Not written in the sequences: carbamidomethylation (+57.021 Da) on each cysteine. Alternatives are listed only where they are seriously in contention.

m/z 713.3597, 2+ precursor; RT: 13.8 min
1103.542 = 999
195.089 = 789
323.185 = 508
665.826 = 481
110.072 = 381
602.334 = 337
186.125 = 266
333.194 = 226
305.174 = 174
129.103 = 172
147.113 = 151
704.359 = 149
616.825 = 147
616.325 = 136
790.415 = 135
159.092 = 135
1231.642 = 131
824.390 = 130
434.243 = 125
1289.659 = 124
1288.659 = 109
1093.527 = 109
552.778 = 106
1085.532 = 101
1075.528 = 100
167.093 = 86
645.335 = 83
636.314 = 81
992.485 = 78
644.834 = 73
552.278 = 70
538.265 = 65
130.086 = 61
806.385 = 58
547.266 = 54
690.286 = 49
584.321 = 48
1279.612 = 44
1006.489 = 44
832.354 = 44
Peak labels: 147.113 [y1+ +K]; 333.194 [y2+ +W]; 434.243 [y3+ +T]; 602.334 [y5+ +PA]; 790.415 [y7+ +ST]; 1006.489 [y9+ +TD]; 1103.542 [y10+ +P]; 552.278 [y10++]; 1231.642 [y11+ +K]; 616.325 [y11++]; 1288.659 [y12+ +G]; 644.834 [y12++]; 195.089 [b2+ +HG]; 323.185 [b3+ +K]; 636.314 [b6+ +PTD]; 824.390 [b8+ +ST]; 992.485 [b10+ +PA]; 1093.527 [b11+ +T]; 547.266 [b11++]; 1279.612 [b12+ +W]; 129.103 [y1-H2O+]; 130.086 [y1-NH3+]; 584.321 [y5-H2O+]; 1085.532 [y10-H2O+]; 305.174 [b3-H2O+]; 806.385 [b8-H2O+]; 1075.528 [b11-H2O+]; 538.265 [b11-H2O++]; 167.093 [a2+]; 704.359 [precursor-H2O++]; 186.125 [internal GK]; 110.072 [imm. H]; 159.092 [imm. W]; 616.825 [y11++ 13C]; 645.335 [y12++ 13C]; 1289.659 [y12+ 13C]
Best hit: HGKPTDSTPATWK [confident, 99%]
Elemental formula: C63H96N18O20; Theoretical neutral mass: 1424.7048 Da; Intensity explained: 91%; Precursor neutral mass: 1424.705 Da; Stretches of unproven order: T5-D6, S7-T8, P9-A10

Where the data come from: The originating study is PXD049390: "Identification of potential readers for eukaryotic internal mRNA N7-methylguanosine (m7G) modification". The sample material stems from Homo sapiens. Conditions of this sample: strain: HepG2; material: cell lysate; extract: biotinylated RNA probe streptavidin pull-down; fraction: gel band 05. Peptides were generated by digestion with trypsin. Instrument of acquisition: Orbitrap Fusion Lumos.